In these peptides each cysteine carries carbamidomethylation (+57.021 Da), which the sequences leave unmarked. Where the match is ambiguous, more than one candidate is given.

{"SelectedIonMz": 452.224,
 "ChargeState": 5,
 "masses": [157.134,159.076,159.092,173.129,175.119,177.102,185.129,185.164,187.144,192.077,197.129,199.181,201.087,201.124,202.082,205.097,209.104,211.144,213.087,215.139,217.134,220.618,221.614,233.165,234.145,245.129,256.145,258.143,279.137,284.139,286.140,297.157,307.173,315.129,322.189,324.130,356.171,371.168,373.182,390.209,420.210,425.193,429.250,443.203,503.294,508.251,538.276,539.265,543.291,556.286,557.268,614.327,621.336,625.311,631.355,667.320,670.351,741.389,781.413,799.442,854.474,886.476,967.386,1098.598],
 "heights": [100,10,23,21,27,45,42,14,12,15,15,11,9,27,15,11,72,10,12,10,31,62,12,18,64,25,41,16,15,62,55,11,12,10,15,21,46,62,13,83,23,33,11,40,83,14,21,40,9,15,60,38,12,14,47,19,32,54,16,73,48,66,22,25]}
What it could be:
1) AHFSISNSAEDPFIAIHADSK [0.99]
Modifications: none
Chemical formula: C100H149N27O33
Theoretical neutral mass: 2256.0811 Da
Share of listed intensity explained: 31%
Bonds covered: 11 of 20
Fragment assignments:
b_2	209.10
y_2	234.15
y_5++	279.14
internal AIH	322.19
internal HAD	324.13
b_3	356.17
y_4	420.21
b_4-H2O	425.19
internal PFIA	429.25
b_4	443.20
b_5-H2O	538.28
b_5	556.29
y_5	557.27
b_6-H2O	625.31
y_6	670.35
y_7	741.39
y_8	854.47
y_10	1098.60

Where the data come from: This sample is of Mus musculus origin. Conditions of this sample: strain: NOD; material: pancreatic islets. Digestion was done with trypsin. Data were collected on timsTOF. Fragment m/z values are singly charged equivalents where a charge could be assigned, and as recorded otherwise.